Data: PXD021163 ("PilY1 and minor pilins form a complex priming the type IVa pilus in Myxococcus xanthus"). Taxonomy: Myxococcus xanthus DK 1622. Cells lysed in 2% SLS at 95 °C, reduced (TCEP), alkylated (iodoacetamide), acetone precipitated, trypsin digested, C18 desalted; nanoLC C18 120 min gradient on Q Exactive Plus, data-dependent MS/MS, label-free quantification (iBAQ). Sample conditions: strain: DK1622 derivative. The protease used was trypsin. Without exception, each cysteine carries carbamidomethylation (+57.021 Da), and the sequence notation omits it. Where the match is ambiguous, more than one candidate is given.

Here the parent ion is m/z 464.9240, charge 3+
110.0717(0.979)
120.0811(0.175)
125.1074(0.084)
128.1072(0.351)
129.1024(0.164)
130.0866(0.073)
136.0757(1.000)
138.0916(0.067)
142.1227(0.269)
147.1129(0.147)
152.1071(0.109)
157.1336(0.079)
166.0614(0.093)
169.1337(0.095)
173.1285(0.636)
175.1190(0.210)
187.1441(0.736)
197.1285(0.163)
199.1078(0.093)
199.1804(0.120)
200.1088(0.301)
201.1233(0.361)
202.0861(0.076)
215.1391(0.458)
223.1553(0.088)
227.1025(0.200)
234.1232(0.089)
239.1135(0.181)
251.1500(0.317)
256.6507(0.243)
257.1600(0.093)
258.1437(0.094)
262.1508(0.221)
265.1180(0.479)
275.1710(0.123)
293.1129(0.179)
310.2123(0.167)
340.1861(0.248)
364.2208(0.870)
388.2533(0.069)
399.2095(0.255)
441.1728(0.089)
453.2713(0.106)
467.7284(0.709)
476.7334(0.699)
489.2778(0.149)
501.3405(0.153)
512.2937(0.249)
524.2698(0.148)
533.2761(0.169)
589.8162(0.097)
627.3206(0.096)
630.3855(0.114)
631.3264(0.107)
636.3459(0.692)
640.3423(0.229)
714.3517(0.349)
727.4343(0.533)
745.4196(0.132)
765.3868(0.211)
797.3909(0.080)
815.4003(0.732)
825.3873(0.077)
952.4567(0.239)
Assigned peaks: 175.12 is y1 +R; 262.15 is y2 +S; 399.21 is y3 +H; 200.11 is y3++; 512.29 is y4 +I; 256.65 is y4++; 627.32 is y5 +D; 714.35 is y6 +S; 815.40 is y7 +T; 952.46 is y8 +H; 476.73 is y8++; 533.28 is y9++ +L; 589.82 is y10++ +L; 640.34 is y11++ +T; 215.14 is b2 +LT; 797.39 is y7-H2O; 467.73 is y8-H2O++; 524.27 is y9-H2O++; 197.13 is b2-H2O; 310.21 is b3-H2O; 187.14 is a2; 223.16 is internal LH-CO; 239.11 is internal HT; 251.15 is internal LH; 441.17 is internal HTSD; 110.07 is H immonium
Candidate sequences:
1) LTLLHTSDIHSR - 0.99
Molecular formula: C60H101N19O19
Theoretical neutral mass: 1391.7521 Da
Error: -1.4 ppm
Share of listed intensity explained: 49%
From protein: 5'-nucleotidase family protein (MXAN_2661, Q1D8Z3)
Residues: 35-46
Taxon: Myxococcus xanthus
Neutral mass: 1391.750 Da
Order not fixed by the main ion series: none